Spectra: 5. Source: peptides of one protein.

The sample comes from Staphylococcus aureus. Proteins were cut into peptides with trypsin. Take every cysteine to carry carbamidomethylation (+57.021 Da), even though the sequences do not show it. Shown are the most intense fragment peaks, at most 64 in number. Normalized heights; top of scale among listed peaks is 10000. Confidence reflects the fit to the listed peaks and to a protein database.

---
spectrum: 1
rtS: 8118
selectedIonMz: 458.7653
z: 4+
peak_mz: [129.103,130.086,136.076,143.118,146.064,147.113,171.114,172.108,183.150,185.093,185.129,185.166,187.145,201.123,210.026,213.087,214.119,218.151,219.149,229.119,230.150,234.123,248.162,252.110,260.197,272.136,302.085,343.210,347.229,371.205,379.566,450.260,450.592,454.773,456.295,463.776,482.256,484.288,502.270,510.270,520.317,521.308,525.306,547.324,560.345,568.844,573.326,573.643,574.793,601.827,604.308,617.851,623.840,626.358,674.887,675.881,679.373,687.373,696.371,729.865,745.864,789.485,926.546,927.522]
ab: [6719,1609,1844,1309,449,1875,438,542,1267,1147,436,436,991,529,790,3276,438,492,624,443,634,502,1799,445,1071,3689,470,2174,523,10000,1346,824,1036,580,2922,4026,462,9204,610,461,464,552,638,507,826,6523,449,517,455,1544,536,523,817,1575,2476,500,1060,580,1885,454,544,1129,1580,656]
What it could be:
- RDVLPDPIHNSKLVTK	high
Peaks accounted for: 147.113 [y(1)], 248.162 [y(2)], 347.229 [y(3)], 789.485 [y(7)], 926.546 [y(8)], 463.776 [y(8)++], 520.317 [y(9)++], 568.844 [y(10)++], 379.566 [y(10)+++], 626.358 [y(11)++], 674.887 [y(12)++], 450.260 [y(12)+++], 272.136 [b(2)], 371.205 [b(3)], 484.288 [b(4)], 696.371 [b(6)], 129.103 [y(1)-H2O], 130.086 [y(1)-NH3], 230.150 [y(2)-H2O], 454.773 [y(8)-H2O++], 617.851 [y(11)-NH3++], 343.210 [a(3)], 456.295 [a(4)], 185.093 [int. PD-CO], 201.123 [int. VT], 213.087 [int. PD], 252.110 [int. HN], 450.592 [y(12)+++ 13C]

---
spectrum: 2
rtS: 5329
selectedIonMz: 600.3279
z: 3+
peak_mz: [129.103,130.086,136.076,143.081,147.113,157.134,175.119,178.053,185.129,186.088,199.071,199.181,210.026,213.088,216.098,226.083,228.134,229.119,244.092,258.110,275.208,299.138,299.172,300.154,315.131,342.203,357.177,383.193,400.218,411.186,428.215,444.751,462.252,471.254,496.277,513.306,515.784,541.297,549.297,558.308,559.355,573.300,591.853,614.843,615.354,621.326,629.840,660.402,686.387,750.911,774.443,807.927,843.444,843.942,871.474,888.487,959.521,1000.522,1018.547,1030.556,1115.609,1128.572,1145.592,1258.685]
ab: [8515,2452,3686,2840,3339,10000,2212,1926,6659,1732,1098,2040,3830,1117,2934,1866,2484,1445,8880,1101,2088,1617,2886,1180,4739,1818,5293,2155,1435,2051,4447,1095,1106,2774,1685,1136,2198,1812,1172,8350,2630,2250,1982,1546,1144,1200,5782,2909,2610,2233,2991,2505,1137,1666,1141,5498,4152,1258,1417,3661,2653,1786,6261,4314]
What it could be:
- LANEILDAANNTGGAVKK	high
Peaks accounted for: 147.113 [y(1)], 275.208 [y(2)], 559.355 [y(6)], 660.402 [y(7)], 774.443 [y(8)], 888.487 [y(9)], 444.751 [y(9)++], 959.521 [y(10)], 1030.556 [y(11)], 515.784 [y(11)++], 1145.592 [y(12)], 573.300 [y(12)++], 1258.685 [y(13)], 629.840 [y(13)++], 686.387 [y(14)++], 750.911 [y(15)++], 807.927 [y(16)++], 843.444 [y(17)++], 185.129 [b(2)], 299.172 [b(3)], 428.215 [b(4)], 541.297 [b(5)], 129.103 [y(1)-H2O], 130.086 [y(1)-NH3], 871.474 [y(9)-NH3], 471.254 [y(10)-H2O++], 1128.572 [y(12)-NH3], 621.326 [y(13)-NH3++], 411.186 [b(4)-NH3], 157.134 [a(2)], 400.218 [a(4)], 513.306 [a(5)], 143.081 [int. AA], 186.088 [int. AN], 216.098 [int. NT], 226.083 [int. NE-H2O], 228.134 [int. GAV], 229.119 [int. LD], 244.092 [int. NE], 258.110 [int. DAA], 300.154 [int. LDA], 315.131 [int. ANE], 342.203 [int. ILD], 357.177 [int. NEI], 843.942 [y(17)++ 13C]

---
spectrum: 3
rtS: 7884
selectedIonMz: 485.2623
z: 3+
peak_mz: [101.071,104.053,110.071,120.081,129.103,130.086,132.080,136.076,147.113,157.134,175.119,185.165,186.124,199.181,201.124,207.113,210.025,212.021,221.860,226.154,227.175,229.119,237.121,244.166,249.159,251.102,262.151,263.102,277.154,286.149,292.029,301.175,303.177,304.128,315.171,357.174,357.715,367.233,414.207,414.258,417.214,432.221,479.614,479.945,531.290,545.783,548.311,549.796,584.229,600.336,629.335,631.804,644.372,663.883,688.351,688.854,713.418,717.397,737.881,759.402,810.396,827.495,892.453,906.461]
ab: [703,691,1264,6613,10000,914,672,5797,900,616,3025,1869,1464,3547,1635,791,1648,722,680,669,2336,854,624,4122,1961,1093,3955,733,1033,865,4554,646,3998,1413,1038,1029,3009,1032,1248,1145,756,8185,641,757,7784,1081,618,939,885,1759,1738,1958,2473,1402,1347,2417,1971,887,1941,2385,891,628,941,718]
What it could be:
- ILYSAFDLVEQR	high
Peaks accounted for: 175.119 [y(1)], 303.177 [y(2)], 432.221 [y(3)], 531.290 [y(4)], 644.372 [y(5)], 759.402 [y(6)], 906.461 [y(7)], 227.175 [b(2)], 548.311 [b(5)], 810.396 [b(7)], 286.149 [y(2)-NH3], 414.207 [y(3)-H2O], 199.181 [a(2)], 201.124 [int. DL-CO], 229.119 [int. DL], 249.159 [int. LY-CO], 251.102 [int. YS], 263.102 [int. FD], 277.154 [int. LY], 357.174 [int. VEQ], 101.071 [immonium Q], 120.081 [immonium F], 136.076 [immonium Y]

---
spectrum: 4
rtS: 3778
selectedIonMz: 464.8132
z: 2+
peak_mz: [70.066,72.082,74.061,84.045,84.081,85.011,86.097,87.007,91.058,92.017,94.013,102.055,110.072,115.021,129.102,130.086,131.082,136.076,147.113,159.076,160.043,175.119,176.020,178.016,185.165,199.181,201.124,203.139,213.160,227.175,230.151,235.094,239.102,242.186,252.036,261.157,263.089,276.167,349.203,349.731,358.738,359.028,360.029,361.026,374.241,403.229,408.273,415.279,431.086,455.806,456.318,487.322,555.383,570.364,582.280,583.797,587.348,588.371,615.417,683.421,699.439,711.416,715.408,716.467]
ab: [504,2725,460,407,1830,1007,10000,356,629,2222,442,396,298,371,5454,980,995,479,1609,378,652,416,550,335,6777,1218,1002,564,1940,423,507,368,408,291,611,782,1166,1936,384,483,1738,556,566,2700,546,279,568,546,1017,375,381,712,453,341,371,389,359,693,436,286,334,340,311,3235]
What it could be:
- LVTKLINK	high
Peaks accounted for: 147.113 [y(1)], 261.157 [y(2)], 374.241 [y(3)], 487.322 [y(4)], 615.417 [y(5)], 716.467 [y(6)], 358.738 [y(6)++], 408.273 [y(7)++], 213.160 [b(2)], 555.383 [b(5)], 129.102 [y(1)-H2O], 130.086 [y(1)-NH3], 699.439 [y(6)-NH3], 349.731 [y(6)-H2O++], 185.165 [a(2)], 455.806 [p-H2O++], 199.181 [int. LI-CO], 201.124 [int. VT], 227.175 [int. LI], 230.151 [int. TK], 242.186 [int. KL], 456.318 [int. TKLI], 72.082 [immonium V], 74.061 [immonium T], 84.081 [immonium K-NH3], 86.097 [immonium L/I]

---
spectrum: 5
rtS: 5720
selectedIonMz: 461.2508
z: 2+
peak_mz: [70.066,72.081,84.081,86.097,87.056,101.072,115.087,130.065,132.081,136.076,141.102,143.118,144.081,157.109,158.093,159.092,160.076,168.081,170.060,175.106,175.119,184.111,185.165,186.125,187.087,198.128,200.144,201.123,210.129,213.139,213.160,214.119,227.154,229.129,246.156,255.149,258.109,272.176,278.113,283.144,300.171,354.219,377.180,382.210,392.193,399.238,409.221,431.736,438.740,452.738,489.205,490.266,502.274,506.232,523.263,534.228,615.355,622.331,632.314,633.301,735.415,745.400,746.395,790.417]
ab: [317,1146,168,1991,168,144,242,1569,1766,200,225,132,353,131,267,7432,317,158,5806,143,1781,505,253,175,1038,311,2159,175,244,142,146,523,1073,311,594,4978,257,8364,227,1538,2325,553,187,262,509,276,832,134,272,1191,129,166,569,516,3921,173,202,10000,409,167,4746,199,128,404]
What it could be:
- WLVNYAR	high
Peaks accounted for: 175.119 [y(1)], 246.156 [y(2)], 409.221 [y(3)], 523.263 [y(4)], 622.331 [y(5)], 735.415 [y(6)], 300.171 [b(2)], 399.238 [b(3)], 157.109 [y(1)-H2O], 158.093 [y(1)-NH3], 229.129 [y(2)-NH3], 392.193 [y(3)-NH3], 506.232 [y(4)-NH3], 272.176 [a(2)], 452.738 [p-NH3++], 185.165 [int. LV-CO], 186.125 [int. VN-CO], 213.160 [int. LV], 214.119 [int. VN], 278.113 [int. NY], 377.180 [int. VNY], 490.266 [int. LVNY], 72.081 [immonium V], 86.097 [immonium L/I], 87.056 [immonium N], 136.076 [immonium Y], 159.092 [immonium W]

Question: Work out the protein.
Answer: Small ribosomal subunit protein uS7 (rpsG, P66615).

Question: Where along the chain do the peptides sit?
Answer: RDVLPDPIHNSKLVTK (10-25), LVTKLINK (22-29), ILYSAFDLVEQR (42-53), WLVNYAR (103-109), LANEILDAANNTGGAVKK (120-137).

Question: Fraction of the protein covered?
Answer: Of 156 residues, they cover 57 (37%).